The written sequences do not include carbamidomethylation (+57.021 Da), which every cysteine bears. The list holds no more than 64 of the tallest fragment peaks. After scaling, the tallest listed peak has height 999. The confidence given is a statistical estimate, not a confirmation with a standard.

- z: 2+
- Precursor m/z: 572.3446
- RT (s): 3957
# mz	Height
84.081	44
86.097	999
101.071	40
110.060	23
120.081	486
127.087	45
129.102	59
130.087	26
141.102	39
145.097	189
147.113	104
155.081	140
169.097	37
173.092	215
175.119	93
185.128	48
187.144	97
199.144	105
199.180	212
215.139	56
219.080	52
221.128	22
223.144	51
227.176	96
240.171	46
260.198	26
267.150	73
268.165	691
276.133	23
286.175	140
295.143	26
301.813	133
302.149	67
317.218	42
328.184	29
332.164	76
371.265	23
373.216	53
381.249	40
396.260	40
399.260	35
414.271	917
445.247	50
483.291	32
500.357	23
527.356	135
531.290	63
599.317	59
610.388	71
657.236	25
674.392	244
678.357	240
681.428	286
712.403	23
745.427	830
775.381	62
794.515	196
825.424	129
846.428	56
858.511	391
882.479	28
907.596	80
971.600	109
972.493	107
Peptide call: ATLLAM[Oxidation]IPGLK (very strong, 99%)
Calculated monoisotopic mass: 1142.6733 Da | Precursor mass error: +1.2 ppm | Share of listed intensity explained: 77% | From protein: leucine--tRNA ligase (SMACR_08166, A0A8S8ZKG9) | Species: Sordaria macrospora | Residues whose order the peaks leave open: A1-T2
Identified fragments: 147.11 y(1)+, 260.20 y(2)+, 317.22 y(3)+, 414.27 y(4)+, 527.36 y(5)+, 674.39 y(6)+, 745.43 y(7)+, 373.22 y(7)++, 858.51 y(8)+, 971.60 y(9)+, 173.09 b(2)+, 286.18 b(3)+, 399.26 b(4)+, 129.10 y(1)-H2O+, 130.09 y(1)-NH3+, 396.26 y(4)-H2O+, 610.39 y(6)-CH4SO+, 681.43 y(7)-CH4SO+, 794.52 y(8)-CH4SO+, 907.60 y(9)-CH4SO+, 155.08 b(2)-H2O+, 268.17 b(3)-H2O+, 381.25 b(4)-H2O+, 599.32 b(6)-H2O+, 712.40 b(7)-H2O+, 145.10 a(2)+, 371.27 a(4)+, 185.13 LA internal, 187.14 TL-CO internal, 199.18 LL-CO internal, 215.14 TL internal, 219.08 AM[Oxidation] internal, 227.18 LL internal, 332.16 LAM[Oxidation] internal, 445.25 LLAM[Oxidation] internal, 84.08 immonium K-NH3, 86.10 immonium L/I
Further peaks fit a co-eluting peptide: ATFFFQIDR, 2+, precursor 572.79. Ions: 175.12 y(1)+, 531.29 y(4)+, 678.36 y(5)+, 825.42 y(6)+, 972.49 y(7)+

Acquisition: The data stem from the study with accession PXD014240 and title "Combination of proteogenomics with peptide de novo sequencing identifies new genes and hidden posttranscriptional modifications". organism=Sordaria macrospora. Conditions of this sample: strain: R19027 (wild type); genotype: wild type; genome: PRJNA391581; material: mycelium; time: 7 days; medium: BMM liquid medium; method: trypsin digestion, pH 8. Proteolysis: trypsin.